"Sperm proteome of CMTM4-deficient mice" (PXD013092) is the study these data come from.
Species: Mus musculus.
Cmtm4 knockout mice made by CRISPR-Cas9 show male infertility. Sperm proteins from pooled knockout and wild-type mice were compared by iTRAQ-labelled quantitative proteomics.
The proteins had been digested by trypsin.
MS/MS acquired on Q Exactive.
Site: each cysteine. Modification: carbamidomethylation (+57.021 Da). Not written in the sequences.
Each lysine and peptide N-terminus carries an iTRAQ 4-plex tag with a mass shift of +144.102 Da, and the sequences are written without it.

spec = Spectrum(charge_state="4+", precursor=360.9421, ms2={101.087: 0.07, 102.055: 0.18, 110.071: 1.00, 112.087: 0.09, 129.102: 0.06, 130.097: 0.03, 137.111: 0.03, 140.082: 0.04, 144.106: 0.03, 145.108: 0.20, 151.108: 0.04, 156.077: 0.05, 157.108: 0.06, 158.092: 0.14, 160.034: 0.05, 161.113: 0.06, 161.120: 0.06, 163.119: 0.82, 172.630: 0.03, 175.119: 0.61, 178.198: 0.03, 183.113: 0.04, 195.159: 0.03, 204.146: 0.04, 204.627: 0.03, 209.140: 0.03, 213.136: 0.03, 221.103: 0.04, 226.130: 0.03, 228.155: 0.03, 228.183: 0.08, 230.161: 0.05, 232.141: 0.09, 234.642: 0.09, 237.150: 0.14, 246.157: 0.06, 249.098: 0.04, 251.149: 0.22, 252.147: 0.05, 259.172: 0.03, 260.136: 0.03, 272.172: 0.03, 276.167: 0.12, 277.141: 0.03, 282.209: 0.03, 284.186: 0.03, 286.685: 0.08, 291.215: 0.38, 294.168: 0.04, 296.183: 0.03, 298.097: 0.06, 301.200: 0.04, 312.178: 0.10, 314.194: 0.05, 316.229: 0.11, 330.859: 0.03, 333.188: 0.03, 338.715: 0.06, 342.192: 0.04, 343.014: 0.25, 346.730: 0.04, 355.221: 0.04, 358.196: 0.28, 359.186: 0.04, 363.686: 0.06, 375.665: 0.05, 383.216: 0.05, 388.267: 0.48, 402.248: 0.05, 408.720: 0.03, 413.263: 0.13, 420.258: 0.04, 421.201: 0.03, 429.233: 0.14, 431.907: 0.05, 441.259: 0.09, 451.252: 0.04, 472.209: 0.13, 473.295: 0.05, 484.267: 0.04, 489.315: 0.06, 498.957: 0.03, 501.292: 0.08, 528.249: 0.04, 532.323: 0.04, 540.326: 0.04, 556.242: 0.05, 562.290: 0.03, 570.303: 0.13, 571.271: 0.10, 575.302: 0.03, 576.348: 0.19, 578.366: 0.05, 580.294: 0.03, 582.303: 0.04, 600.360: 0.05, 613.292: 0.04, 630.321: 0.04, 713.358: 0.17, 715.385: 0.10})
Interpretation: RAEVDEEHRR
Match confidence: 0.99
Other contenders: n/a
Modified residues: only the fixed ones | Matched intensity: 37% | Cleavages seen: 6 of 9 | Protein: Biogenesis of lysosome-related organelles complex 1 subunit 5 (Bloc1s5, Q8R015) | Species: Mus musculus | Observed mass: 1439.739 Da | Stretches of unproven order: A2-E3, H8-R9
Annotated peaks: 175.12 y1; 234.64 y3++; 363.69 y5++; 421.20 y6++; 151.11 b1++; 501.29 b3; 251.15 b3++; 600.36 b4; 715.39 b5; 358.20 b5++; 157.11 y1-H2O; 158.09 y1-NH3; 314.19 y2-NH3; 451.25 y3-NH3; 226.13 y3-NH3++; 580.29 y4-NH3; 355.22 b2-NH3; 484.27 b3-NH3; 473.30 a3; 102.06 immonium E; 110.07 immonium H; 112.09 immonium R-NH3; 145.11 tag ion